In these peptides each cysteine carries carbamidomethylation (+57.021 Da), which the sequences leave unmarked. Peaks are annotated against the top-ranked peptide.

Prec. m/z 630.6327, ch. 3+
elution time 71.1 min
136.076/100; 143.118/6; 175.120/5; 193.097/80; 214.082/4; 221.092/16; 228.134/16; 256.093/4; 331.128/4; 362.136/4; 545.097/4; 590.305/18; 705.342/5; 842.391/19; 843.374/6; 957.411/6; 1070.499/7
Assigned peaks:
175.120: y1 +R
590.305: y6
705.342: y7 +D
842.391: y8 +H
957.411: y9 +D
1070.499: y10 +I
221.092: b2 +GY
193.097: a2
228.134: int. AGV
136.076: imm Y
Best match: GYDSAGVAVIDHDGGLGMR
Confidence: good
Chemical formula: C79H124N24O28S | Theoretical neutral mass: 1888.8738 Da | Mass error: +1.3 ppm | Share of listed intensity explained: 89% | Precursor neutral mass: 1888.876 Da | Order not fixed by the main ion series: G1-Y2, D3-V9, G14-M18

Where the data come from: The sample was prepared from Microbacterium sp. LEw-1055. Sample details: strain: Viu22. The enzyme used for digestion was trypsin. What were the spectra measured on? Q Exactive HF.